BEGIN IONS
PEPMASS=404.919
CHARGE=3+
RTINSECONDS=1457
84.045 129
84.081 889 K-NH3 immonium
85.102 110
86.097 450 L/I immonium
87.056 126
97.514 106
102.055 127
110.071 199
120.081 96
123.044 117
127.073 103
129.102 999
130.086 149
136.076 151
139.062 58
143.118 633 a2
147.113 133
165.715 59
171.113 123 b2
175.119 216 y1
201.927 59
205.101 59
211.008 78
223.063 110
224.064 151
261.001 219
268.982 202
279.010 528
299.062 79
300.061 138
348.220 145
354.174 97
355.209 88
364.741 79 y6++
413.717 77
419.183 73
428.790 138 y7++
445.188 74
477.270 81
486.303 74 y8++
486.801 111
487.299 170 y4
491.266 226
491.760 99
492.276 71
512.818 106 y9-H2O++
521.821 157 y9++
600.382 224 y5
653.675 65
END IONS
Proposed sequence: GLADKKISPKR (confidence 99%)
Explained intensity: 37%
Bonds covered: 7 of 10
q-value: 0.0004
Protein's organism: Homo sapiens

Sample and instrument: Species listed for the study: Homo sapiens and Mus musculus. Protein digestion was performed with trypsin. The peptides were measured on Q Exactive.